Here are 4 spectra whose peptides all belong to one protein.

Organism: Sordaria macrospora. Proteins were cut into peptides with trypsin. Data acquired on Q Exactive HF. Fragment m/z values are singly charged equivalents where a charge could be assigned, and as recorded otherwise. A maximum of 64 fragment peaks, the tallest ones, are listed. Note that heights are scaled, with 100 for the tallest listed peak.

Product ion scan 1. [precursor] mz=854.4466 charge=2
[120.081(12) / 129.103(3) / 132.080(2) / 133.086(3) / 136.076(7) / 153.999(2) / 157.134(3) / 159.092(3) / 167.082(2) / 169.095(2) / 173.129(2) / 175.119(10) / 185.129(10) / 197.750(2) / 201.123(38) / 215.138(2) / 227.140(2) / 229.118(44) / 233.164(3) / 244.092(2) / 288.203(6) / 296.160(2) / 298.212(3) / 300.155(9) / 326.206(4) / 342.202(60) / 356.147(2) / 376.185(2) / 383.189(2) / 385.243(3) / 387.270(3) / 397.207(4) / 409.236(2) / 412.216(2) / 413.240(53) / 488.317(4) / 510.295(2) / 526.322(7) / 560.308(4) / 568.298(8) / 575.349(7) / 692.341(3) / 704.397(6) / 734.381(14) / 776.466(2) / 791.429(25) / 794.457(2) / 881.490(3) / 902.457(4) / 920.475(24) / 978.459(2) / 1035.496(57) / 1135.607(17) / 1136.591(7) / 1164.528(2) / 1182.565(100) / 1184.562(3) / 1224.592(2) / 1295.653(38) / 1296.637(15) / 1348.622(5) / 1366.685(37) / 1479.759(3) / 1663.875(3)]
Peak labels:
y1 +R	175.119
y2 +L	288.203
y3 +V	387.270
y4 +T	488.317
y5 +S	575.349
y6 +E	704.397
y7 +S	791.429
y8 +E	920.475
y9 +D	1035.496
y10 +F	1182.565
y11 +L	1295.653
y12 +A	1366.685
y13 +L	1479.759
b2 +DI	229.118
b3 +L	342.202
b4 +A	413.240
b5 +L	526.322
y8-H2O	902.457
a2	201.123
a4	385.243
int(LA-CO)	157.134
int(LA)	185.129
int(ILA)	298.212
int(LFD)	376.185
immonium F	120.081
Putative peptide: DILALFDESESTVLR
Confidence: 99%

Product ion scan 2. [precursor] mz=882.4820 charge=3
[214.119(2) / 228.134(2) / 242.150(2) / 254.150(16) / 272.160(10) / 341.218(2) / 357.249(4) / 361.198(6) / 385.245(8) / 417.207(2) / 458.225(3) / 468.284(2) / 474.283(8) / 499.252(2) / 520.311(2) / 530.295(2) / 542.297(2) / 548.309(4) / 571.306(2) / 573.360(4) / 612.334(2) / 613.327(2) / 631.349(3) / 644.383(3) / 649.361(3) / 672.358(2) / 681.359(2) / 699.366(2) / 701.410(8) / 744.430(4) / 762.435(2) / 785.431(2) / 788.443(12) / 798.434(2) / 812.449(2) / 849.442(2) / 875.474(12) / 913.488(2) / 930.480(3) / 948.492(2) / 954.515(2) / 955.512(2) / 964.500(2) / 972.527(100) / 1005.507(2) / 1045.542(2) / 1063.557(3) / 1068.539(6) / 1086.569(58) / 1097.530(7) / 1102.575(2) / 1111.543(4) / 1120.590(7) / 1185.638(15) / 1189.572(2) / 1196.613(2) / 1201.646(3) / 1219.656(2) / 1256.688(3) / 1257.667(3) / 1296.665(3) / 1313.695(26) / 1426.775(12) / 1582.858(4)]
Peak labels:
y2 +WR	361.198
y3 +L	474.283
y5 +AV	644.383
y6 +G	701.410
y7 +S	788.443
y8 +S	875.474
y9 +P	972.527
y10 +N	1086.569
y11 +V	1185.638
y13 +GA	1313.695
y14 +L	1426.775
y16 +GV	1582.858
b3 +ASL	272.160
b4 +L	385.245
b5 +Y	548.309
b6 +T	649.361
b7 +L	762.435
b9 +SD	964.500
b11 +VG	1120.590
b12 +V	1219.656
y9-H2O	954.515
y13-NH3	1296.665
b3-H2O	254.150
b5-H2O	530.295
b6-H2O	631.349
b7-H2O	744.430
b11-H2O	1102.575
b12-H2O	1201.646
a4	357.249
a5	520.311
int(VN)	214.119
int(GAV)	228.134
int(LGA)	242.150
int(VLGA)	341.218
int(PSSGAV)	499.252
y9-H2O M+1	955.512
Putative peptide: ASLLYTLSDVGVLGAVNPSSGAVLWR
Confidence: 99%

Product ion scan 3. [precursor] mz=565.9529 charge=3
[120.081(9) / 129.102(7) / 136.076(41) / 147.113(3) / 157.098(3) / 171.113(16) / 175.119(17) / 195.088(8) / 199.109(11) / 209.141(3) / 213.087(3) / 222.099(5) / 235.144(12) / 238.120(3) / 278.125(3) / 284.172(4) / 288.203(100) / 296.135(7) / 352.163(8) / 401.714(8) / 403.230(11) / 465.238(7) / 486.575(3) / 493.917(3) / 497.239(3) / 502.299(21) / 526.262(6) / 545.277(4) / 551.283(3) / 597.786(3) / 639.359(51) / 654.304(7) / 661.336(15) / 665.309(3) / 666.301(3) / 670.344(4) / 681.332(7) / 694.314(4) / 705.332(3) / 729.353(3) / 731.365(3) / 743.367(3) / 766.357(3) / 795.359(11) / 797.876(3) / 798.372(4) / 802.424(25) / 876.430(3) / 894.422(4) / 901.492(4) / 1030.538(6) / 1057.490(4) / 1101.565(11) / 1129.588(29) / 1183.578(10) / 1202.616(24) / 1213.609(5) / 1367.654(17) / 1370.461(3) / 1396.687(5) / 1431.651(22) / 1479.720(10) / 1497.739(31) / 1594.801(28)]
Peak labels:
y1 +R	175.119
y2 +L	288.203
y3 +D	403.230
y4 +V	502.299
y5 +H	639.359
y6 +Y	802.424
y6++	401.714
y7 +V	901.492
y8 +E	1030.538
y9 +A	1101.565
y9++	551.283
y10 +T	1202.616
y11++ +H	670.344
y12 +G	1396.687
y13 +T	1497.739
y14 +P	1594.801
b2 +TP	199.109
b8	795.359
b9 +V	894.422
b10 +Y	1057.490
b11++ +H	597.786
y11-H2O++	661.336
y13-H2O	1479.720
b9-H2O	876.430
a2	171.113
int(GH)	195.088
int(TGH-H2O)	278.125
int(TGH)	296.135
int(HVD)	352.163
immonium Y	136.076
Putative peptide: TPTGHTAEVYHVDLR
Confidence: 99%

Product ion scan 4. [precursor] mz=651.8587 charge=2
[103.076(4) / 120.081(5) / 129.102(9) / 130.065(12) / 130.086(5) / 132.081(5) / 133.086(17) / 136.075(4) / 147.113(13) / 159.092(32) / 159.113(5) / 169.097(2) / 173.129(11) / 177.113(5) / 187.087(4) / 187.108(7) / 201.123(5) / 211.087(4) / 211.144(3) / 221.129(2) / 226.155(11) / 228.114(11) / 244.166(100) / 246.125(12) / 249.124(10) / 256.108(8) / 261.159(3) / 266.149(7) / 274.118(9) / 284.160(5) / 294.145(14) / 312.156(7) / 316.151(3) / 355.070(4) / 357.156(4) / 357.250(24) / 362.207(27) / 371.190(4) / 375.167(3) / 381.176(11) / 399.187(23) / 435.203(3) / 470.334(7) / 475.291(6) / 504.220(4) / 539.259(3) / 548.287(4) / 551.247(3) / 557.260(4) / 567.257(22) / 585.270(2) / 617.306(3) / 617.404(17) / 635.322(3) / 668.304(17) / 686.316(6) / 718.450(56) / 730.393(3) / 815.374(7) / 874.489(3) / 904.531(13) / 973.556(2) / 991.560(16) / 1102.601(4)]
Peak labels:
y1 +K	147.113
y2 +P	244.166
y3 +L	357.250
y4 +L	470.334
y5 +F	617.404
y6 +T	718.450
y7 +W	904.531
y8 +S	991.560
b3 +[Gln->pyro-Glu]-QTV	312.156
b4 +S	399.187
b5 +W	585.270
b6 +T	686.316
y1-H2O	129.102
y1-NH3	130.086
y2-H2O	226.155
y8-H2O	973.556
b3-H2O	294.145
b4-H2O	381.176
b5-H2O	567.257
b6-H2O	668.304
b7-H2O	815.374
a3	284.160
a4	371.190
int(VS-CO)	159.113
int(VS-H2O)	169.097
int(TV-CO)	173.129
int(VS)	187.108
int(TV)	201.123
int(LP)	211.144
int(TF-CO)	221.129
int(SW-CO)	246.125
int(TF)	249.124
int(SW-H2O)	256.108
int(FL)	261.159
int(SW)	274.118
int(SWT-H2O)	357.156
int(TFL)	362.207
int(SWT)	375.167
int(WTF)	435.203
int(TFLL)	475.291
int(WTFL)	548.287
immonium F	120.081
immonium W	159.092
Putative peptide: [Gln->pyro-Glu]-QTVSWTFLLPK
Confidence: 99%

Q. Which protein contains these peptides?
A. ER membrane protein complex subunit 1 (SMACR_01299, A0A8S8ZUR7).

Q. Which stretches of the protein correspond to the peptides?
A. ASLLYTLSDVGVLGAVNPSSGAVLWR (56-81), DILALFDESESTVLR (147-161), TPTGHTAEVYHVDLR (300-314), QTVSWTFLLPK (647-657).

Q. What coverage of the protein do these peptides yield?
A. 67 of the 973 residues, or 7%.